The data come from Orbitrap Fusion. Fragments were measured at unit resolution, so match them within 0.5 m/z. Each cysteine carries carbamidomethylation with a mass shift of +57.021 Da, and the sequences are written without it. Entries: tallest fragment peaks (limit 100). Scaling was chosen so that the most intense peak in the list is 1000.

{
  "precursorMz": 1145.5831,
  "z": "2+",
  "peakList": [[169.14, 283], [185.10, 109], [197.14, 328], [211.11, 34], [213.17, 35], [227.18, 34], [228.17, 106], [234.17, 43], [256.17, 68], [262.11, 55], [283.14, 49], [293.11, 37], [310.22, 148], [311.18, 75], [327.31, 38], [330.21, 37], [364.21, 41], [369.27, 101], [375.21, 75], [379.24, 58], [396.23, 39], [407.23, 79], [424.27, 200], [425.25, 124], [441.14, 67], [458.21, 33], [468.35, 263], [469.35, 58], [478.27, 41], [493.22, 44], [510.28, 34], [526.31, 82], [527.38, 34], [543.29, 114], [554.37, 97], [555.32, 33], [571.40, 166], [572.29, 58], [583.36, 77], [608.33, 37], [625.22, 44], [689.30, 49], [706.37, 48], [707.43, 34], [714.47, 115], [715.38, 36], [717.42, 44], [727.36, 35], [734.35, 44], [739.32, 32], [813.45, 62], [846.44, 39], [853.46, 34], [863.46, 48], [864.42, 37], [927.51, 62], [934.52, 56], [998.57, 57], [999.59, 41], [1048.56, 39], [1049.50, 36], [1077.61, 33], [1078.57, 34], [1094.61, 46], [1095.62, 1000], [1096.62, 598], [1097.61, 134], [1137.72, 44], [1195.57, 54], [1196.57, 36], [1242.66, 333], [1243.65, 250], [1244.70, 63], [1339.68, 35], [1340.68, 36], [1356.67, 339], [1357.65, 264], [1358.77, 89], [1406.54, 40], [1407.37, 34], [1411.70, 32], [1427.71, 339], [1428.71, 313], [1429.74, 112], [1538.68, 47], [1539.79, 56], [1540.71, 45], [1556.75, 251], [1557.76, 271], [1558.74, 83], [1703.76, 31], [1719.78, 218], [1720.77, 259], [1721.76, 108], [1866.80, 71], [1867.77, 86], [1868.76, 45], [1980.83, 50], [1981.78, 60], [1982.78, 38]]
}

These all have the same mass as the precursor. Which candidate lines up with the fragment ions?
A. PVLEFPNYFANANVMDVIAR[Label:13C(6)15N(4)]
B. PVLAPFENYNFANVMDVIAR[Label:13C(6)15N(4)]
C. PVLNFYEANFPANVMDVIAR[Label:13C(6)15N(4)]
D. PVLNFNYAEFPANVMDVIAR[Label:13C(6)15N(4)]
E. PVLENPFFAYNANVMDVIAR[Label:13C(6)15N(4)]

It is C, PVLNFYEANFPANVMDVIAR[Label:13C(6)15N(4)].

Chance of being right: 0.99
Peak annotations:
| m/z | ion |
|---|---|
| 169.14 | a2 |
| 185.10 | y1 |
| 197.14 | b2 |
| 256.17 | y2 |
| 310.22 | b3 |
| 369.27 | y3 |
| 396.23 | a4 |
| 407.23 | b4-NH3 |
| 424.27 | b4 |
| 468.35 | y4 |
| 469.35 | y4+i |
| 543.29 | a5 |
| 554.37 | b5-NH3 |
| 555.32 | b5-NH3+i |
| 571.40 | b5 |
| 572.29 | b5+i |
| 583.36 | y5 |
| 706.37 | a6 |
| 714.47 | y6 |
| 715.38 | y6+i |
| 717.42 | b6-NH3 |
| 734.35 | b6 |
| 813.45 | y7 |
| 846.44 | b7-NH3 |
| 863.46 | b7 |
| 927.51 | y8 |
| 934.52 | b8 |
| 998.57 | y9 |
| 999.59 | y9+i |
| 1048.56 | b9 |
| 1077.61 | y10-H2O |
| 1078.57 | y10-NH3 |
| 1095.62 | y10 |
| 1096.62 | y10+i |
| 1195.57 | b10 |
| 1196.57 | b10+i |
| 1242.66 | y11 |
| 1243.65 | y11+i |
| 1339.68 | y12-NH3 |
| 1340.68 | y12-NH3+i |
| 1356.67 | y12 |
| 1357.65 | y12+i |
| 1427.71 | y13 |
| 1428.71 | y13+i |
| 1538.68 | y14-H2O |
| 1539.79 | y14-NH3 |
| 1540.71 | y14-NH3+i |
| 1556.75 | y14 |
| 1557.76 | y14+i |
| 1719.78 | y15 |
| 1720.77 | y15+i |